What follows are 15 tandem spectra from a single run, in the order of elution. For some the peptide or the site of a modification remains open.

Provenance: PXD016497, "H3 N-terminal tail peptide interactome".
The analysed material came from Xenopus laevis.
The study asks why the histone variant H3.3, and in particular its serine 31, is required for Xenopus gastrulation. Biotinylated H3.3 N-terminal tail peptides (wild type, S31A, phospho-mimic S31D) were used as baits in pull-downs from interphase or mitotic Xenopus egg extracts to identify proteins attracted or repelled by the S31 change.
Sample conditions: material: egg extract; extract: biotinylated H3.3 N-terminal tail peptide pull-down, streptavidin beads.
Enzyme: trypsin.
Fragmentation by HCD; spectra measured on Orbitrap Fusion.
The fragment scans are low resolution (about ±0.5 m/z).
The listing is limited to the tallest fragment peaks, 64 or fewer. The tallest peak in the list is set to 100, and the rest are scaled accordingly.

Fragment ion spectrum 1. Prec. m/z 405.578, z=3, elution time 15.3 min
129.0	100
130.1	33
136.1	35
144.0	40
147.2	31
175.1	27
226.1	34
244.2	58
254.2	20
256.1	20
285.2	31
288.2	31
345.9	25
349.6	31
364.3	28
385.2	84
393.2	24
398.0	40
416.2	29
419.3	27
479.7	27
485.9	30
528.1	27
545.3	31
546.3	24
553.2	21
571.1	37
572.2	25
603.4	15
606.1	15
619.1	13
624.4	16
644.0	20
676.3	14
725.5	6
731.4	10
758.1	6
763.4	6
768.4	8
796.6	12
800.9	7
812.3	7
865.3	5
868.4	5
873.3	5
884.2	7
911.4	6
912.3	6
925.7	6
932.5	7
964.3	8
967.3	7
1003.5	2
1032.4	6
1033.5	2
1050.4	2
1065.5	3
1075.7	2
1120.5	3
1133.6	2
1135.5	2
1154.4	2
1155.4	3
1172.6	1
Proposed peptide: RVEVSVELRK
Certainty: highly likely, 95%
Peak identities:
147.2  y(1)
416.2  y(3)
545.3  y(4)
731.4  y(6)
256.1  b(2)
385.2  b(3)
571.1  b(5)
285.2  y(2)-H2O
812.3  y(7)-H2O
553.2  b(5)-H2O
129.0  a(1) or y(1)-H2O

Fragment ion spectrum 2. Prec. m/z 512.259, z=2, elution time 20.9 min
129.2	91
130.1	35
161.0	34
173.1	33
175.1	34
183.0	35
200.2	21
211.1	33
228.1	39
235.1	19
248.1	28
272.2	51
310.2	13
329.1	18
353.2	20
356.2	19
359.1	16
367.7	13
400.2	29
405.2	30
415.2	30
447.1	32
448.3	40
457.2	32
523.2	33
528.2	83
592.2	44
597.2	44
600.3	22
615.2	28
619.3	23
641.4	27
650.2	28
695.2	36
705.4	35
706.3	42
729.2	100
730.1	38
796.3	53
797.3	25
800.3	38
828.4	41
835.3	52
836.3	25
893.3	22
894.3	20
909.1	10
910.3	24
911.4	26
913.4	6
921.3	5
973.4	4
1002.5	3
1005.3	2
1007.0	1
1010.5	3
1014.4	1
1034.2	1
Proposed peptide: LNTGDFQTK
Certainty: highly likely, 90%
Peak identities:
248.1  y(2)
523.2  y(4)
695.2  y(6)
796.3  y(7)
910.3  y(8)
228.1  b(2)
329.1  b(3)
359.1  y(3)-NH3
893.3  y(8)-NH3
200.2  a(2)
797.3  y(7) iso1

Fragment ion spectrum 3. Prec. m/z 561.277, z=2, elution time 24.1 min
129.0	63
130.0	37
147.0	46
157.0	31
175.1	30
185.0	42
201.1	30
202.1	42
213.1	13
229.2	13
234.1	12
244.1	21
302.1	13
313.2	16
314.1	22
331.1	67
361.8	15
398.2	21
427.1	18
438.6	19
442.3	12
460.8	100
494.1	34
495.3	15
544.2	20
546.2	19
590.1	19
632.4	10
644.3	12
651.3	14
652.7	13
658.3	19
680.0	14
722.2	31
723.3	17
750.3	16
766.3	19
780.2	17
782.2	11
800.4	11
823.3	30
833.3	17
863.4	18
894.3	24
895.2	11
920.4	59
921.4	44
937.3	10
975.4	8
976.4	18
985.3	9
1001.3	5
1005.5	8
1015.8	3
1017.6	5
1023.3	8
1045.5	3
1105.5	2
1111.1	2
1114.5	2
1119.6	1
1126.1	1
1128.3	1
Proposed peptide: SNPTDIYPSK
Certainty: almost certain, 98%
Peak identities:
147.0  y(1)
234.1  y(2)
331.1  y(3)
494.1  y(4)
722.2  y(6)
361.8  y(6)(2+)
823.3  y(7)
920.4  y(8)
460.8  y(8)(2+)
202.1  b(2)
975.4  b(9)
129.0  y(1)-H2O
314.1  y(3)-NH3
1017.6  y(9)-NH3
185.0  b(2)-NH3
495.3  y(4) iso1
723.3  y(6) iso1
921.4  y(8) iso1

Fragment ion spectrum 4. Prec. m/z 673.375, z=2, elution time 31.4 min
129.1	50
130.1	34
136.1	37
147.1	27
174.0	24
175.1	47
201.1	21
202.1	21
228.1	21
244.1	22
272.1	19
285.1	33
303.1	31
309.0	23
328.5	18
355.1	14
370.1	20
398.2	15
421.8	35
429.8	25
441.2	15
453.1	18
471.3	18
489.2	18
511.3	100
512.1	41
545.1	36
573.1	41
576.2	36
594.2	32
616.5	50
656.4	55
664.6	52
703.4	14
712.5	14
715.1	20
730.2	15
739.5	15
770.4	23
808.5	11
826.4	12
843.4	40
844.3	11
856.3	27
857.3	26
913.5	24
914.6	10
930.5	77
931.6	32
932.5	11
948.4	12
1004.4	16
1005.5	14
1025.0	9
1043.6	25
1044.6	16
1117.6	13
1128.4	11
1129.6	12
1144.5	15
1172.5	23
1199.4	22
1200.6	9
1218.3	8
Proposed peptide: NSTLSQVLREAK
Certainty: almost certain, 99%
Peak identities:
147.1  y(1)
930.5  y(8)
1043.6  y(9)
1144.5  y(10)
573.1  y(10)(2+)
202.1  b(2)
303.1  b(3)
730.2  b(7)
1128.4  b(10)
129.1  y(1)-H2O
201.1  y(2)-NH3
285.1  b(3)-H2O
398.2  b(4)-H2O
826.4  b(8)-NH3
174.0  a(2)
616.5  y(5) or y(11)(2+)
843.4  y(7) or b(8)
664.6  prec-H2O(2+)
931.6  y(8) iso1
1044.6  y(9) iso1

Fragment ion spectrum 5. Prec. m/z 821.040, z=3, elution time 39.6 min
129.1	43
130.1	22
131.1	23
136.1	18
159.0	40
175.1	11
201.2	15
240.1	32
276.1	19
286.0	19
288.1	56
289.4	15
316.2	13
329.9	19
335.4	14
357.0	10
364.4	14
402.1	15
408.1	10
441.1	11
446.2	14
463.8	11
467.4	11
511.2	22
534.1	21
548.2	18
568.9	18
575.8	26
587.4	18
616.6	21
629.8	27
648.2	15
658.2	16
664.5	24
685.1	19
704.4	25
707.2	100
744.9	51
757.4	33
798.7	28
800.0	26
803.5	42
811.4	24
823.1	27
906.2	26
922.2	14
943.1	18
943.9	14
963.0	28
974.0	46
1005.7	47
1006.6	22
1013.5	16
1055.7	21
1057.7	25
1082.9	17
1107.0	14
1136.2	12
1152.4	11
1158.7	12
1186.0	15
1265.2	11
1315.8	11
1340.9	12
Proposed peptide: unknown

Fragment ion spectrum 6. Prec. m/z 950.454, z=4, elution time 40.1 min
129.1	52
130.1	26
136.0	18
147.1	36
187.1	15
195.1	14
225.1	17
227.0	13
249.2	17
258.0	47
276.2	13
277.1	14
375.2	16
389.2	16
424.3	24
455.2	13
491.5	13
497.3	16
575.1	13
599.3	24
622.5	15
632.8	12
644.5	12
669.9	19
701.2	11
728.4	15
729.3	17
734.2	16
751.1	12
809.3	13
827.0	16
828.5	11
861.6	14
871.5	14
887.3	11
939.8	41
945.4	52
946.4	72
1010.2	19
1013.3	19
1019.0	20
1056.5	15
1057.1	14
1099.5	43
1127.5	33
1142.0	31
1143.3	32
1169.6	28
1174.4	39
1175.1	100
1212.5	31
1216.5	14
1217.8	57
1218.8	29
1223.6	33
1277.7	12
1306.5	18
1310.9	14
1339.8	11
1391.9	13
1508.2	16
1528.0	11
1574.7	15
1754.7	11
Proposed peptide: unassigned

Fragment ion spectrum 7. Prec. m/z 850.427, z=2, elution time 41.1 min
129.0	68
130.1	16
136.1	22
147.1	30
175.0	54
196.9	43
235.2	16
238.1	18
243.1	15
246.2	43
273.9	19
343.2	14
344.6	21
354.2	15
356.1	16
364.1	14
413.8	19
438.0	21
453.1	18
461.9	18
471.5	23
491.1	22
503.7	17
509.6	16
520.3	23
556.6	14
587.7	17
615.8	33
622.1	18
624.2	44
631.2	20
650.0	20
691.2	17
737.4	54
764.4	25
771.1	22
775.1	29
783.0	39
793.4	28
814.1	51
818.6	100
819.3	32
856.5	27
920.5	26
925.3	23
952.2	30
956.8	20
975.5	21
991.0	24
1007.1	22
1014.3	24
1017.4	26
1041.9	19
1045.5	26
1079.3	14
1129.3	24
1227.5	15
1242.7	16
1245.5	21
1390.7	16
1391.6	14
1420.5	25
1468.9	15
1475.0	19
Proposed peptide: none found

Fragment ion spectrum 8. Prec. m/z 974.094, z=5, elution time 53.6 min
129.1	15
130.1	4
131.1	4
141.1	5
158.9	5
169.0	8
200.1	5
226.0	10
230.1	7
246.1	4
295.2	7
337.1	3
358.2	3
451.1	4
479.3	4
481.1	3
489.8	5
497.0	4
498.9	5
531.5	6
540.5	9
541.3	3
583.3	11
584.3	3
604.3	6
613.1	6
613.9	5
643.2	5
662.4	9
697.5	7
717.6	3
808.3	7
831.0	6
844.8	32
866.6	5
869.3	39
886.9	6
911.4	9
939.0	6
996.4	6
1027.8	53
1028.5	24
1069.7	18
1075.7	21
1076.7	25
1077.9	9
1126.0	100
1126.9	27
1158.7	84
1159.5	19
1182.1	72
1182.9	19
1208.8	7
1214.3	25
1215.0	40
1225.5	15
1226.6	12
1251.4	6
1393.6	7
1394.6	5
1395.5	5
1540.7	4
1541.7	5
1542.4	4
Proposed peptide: unidentified

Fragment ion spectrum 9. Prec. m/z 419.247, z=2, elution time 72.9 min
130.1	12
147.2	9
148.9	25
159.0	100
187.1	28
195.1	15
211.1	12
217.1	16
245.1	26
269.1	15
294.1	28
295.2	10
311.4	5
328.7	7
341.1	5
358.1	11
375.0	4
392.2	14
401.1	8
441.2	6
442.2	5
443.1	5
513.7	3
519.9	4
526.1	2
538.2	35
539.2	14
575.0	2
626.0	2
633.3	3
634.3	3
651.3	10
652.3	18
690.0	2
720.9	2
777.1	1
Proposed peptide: SVLPFFK
Certainty: highly likely, 90%
Peak identities:
147.2  y(1)
294.1  y(2)
441.2  y(3)
538.2  y(4)
651.3  y(5)
187.1  b(2)
130.1  y(1)-NH3
633.3  y(5)-H2O
159.0  a(2)
539.2  y(4) iso1

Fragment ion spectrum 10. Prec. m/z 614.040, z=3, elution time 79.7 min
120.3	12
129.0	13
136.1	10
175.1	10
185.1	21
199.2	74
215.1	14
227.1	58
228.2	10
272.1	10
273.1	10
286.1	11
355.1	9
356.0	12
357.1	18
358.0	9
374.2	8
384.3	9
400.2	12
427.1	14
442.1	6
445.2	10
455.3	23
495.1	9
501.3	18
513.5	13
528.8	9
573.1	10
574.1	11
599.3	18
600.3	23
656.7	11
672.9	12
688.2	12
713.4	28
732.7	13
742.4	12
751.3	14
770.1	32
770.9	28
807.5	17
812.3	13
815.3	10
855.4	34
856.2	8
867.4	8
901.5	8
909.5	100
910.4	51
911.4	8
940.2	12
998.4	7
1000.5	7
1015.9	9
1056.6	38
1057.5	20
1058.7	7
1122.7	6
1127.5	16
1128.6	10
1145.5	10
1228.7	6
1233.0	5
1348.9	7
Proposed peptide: LLITGNTAFPVLVTPRK
Certainty: almost certain, 99%
Peak identities:
400.2  y(3)
501.3  y(4)
600.3  y(5)
713.4  y(6)
812.3  y(7)
909.5  y(8)
455.3  y(8)(2+)
1056.6  y(9)
528.8  y(9)(2+)
1228.7  y(11)
751.3  y(14)(2+)
807.5  y(15)(2+)
227.1  b(2)
129.0  y(1)-H2O
286.1  y(2)-NH3
199.2  a(2)
1000.5  a(10)
855.4  y(16)-H2O(2+) or y(16)-NH3(2+)
1127.5  b(11) or y(10)
910.4  y(8) iso1
1057.5  y(9) iso1

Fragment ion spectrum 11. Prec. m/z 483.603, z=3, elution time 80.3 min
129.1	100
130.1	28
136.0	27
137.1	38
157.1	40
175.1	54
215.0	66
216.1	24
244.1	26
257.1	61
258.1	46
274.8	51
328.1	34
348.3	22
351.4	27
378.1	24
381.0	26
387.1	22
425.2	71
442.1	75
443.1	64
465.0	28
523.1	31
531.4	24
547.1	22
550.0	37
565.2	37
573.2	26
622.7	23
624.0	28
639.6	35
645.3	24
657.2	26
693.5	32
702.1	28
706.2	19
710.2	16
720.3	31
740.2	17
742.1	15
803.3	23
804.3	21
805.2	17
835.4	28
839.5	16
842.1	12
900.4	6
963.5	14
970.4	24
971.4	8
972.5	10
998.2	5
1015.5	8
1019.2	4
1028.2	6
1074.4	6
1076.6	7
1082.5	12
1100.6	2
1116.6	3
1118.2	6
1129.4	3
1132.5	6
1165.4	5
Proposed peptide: unassigned

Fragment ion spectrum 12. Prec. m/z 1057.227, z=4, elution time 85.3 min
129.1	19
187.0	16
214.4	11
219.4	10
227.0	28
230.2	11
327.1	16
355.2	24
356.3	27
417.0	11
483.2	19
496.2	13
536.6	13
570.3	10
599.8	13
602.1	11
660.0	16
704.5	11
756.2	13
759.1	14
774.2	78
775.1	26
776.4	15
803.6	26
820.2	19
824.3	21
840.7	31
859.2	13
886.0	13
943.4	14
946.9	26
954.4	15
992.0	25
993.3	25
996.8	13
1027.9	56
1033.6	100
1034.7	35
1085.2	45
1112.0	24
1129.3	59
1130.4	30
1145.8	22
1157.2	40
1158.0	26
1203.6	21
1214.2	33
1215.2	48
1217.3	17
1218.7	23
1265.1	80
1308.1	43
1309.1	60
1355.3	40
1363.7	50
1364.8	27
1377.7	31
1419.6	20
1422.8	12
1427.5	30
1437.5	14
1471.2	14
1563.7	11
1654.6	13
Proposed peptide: KDNEDTAPEEPEQQSTNGSSVTEVDEVTKQMEEFELR
Certainty: highly likely, 90%
Peak identities:
417.0  y(3)
992.0  y(16)(2+)
1085.2  y(18)(2+)
1157.2  y(20)(2+)
1214.2  y(21)(2+)
1265.1  y(22)(2+)
1308.1  y(23)(2+)
602.1  b(5)
774.2  b(7)
1129.3  b(10)
1355.3  b(12)
227.0  b(2)-NH3
756.2  b(7)-H2O
775.1  b(7) iso1
1130.4  b(10) iso1

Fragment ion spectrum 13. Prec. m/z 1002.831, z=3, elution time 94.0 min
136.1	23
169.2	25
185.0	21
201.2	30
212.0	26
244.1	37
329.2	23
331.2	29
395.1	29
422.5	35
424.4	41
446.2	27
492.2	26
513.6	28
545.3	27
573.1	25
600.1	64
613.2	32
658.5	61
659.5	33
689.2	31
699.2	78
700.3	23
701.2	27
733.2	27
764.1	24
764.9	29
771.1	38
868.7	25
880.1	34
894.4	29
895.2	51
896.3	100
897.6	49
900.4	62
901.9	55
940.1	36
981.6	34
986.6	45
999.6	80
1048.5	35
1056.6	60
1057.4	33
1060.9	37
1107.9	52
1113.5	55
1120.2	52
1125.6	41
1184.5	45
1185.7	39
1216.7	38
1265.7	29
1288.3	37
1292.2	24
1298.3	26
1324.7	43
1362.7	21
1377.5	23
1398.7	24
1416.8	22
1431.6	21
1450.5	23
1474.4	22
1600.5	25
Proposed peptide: unidentified

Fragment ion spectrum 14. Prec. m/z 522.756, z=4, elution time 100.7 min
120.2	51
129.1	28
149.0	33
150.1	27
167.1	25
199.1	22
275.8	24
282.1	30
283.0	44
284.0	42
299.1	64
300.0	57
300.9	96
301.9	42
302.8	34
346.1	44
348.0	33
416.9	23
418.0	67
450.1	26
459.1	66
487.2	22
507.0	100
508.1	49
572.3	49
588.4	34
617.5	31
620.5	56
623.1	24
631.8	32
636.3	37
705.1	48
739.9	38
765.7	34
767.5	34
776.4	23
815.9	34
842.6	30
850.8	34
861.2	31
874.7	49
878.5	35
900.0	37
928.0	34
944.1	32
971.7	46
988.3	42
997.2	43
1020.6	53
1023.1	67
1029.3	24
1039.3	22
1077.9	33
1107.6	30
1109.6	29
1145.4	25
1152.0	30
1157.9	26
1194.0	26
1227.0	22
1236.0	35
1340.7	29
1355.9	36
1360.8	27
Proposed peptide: no peptide assigned

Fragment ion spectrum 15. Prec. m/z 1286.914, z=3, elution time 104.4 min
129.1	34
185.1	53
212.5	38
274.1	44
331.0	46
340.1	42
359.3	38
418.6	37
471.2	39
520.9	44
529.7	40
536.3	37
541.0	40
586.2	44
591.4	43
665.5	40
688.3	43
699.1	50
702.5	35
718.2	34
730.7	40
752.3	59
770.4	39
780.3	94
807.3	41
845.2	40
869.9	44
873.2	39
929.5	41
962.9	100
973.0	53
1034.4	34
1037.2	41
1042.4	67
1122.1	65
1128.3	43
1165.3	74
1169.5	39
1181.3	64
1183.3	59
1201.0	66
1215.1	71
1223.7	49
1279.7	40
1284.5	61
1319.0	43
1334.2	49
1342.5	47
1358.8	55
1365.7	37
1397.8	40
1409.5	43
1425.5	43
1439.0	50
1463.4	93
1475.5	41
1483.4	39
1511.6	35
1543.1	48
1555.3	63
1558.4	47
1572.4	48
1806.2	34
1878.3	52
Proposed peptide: unassigned